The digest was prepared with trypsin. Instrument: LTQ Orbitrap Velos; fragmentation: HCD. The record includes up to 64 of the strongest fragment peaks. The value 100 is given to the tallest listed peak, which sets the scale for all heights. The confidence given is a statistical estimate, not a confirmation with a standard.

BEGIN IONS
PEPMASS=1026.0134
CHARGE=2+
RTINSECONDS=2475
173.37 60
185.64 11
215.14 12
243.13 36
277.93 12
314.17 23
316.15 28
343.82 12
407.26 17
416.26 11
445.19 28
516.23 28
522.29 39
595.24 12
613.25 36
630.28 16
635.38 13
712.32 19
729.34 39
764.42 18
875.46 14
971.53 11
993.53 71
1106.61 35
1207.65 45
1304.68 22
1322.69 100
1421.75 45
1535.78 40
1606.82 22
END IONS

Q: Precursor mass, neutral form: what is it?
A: The m/z less the proton mass (1.00728), all multiplied by 2, is 2050.012 Da.

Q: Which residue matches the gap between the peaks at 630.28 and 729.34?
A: For a gap of 99.06, the match is valine (V), with residue mass 99.07.

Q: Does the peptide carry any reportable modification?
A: No reportable modification.

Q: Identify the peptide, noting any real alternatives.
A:
1) SDLEANVDTLTQEIDFLK	firm

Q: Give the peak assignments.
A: y11+ at 1322.69 | y8+ at 993.53 | y10+ at 1207.65 | y12+ at 1421.75 | y13+ at 1535.78 | b7+ at 729.34 | y4+ at 522.29 | internal LE at 243.13 | b6-NH3+ at 613.25 | y9+ at 1106.61 | b4+ at 445.19 | b3+ at 316.15 | b5+ at 516.23 | internal LEA at 314.17 | y11-H2O+ at 1304.68 | y14+ at 1606.82 | b7-NH3+ at 712.32 | y6+ at 764.42 | y3+ at 407.26 | b6+ at 630.28 | y7-NH3+ at 875.46 | y5+ at 635.38 | internal TL at 215.14

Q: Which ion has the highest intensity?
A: m/z 1322.69 is y11+: the last 11 residues (DTLTQEIDFLK), charge 1+.

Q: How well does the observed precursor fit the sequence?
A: Calculated m/z 1026.0126 implies an error of +0.8 ppm.